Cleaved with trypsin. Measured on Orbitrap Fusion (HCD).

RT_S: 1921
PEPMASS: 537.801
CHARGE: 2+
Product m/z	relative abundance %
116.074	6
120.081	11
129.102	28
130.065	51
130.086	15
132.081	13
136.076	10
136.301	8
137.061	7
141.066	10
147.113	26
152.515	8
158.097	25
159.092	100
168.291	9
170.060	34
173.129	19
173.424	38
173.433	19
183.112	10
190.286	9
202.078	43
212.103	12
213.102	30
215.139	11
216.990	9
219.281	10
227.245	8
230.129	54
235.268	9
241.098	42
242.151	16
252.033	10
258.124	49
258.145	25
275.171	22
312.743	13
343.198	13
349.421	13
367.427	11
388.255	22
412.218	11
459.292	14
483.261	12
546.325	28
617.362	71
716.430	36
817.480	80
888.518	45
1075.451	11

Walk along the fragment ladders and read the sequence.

With m/z 537.801 and charge 2+, the precursor has a neutral mass of 1073.587 Da.

y fragments, read from the C-terminus, starting with one water and one proton (19.018):
y1 147.113: +128.095 = K
y2 275.171: +128.058 = Q
y3 388.255: +113.084 = L/I
y4 459.292: +71.037 = A
y5 546.325: +87.033 = S
y6 617.362: +71.037 = A
y7 716.430: +99.068 = V
y8 817.480: +101.050 = T
y9 888.518: +71.038 = A
From the last y ion to the whole peptide (MH+): 186.08 = W

Peptide matched to the spectrum: WATVASAIQK, computed mass 1073.587 Da. The ladders do not distinguish L from I.

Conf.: 0.99
Fragment annotation:
y1-H2O 129.10
y1-NH3 130.09
y1 147.11
immonium W 159.09
a2 230.13
int. IQ 242.15
b2 258.12
y2-NH3 258.15
y2 275.17
int. ATVA 343.20
y3 388.26
y4 459.29
y5 546.33
y6 617.36
y7 716.43
y8 817.48
y9 888.52